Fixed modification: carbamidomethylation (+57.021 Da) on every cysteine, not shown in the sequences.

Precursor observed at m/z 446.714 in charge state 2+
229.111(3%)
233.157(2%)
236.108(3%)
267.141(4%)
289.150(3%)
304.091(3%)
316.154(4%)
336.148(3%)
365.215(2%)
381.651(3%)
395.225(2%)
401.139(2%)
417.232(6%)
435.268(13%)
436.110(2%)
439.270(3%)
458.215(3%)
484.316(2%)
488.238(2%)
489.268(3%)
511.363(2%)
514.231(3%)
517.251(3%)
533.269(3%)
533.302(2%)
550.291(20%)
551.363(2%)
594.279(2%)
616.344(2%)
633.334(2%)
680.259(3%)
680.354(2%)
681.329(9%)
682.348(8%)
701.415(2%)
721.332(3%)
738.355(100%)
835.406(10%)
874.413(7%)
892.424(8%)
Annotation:
| m/z | ion |
|---|---|
| 435.268 | y3+ |
| 550.291 | y4+ |
| 681.329 | y5+ |
| 738.355 | y6+ |
| 835.406 | y7+ |
| 533.269 | y4-NH3+ |
| 267.141 | y4-NH3++ |
| 721.332 | y6-NH3+ |
| 892.424 | parent+ |
| 304.091 | int(GMD) |
| 514.231 | int(PGMDL) |
Matches:
- GPGMDLFR (99%)
PTMs: none; Explained intensity: 67%; Bond coverage: 5 of 7; Measured neutral mass: 891.413 Da; Order not fixed by the main ion series: L6-R8

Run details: Enzymatic digestion was performed using trypsin.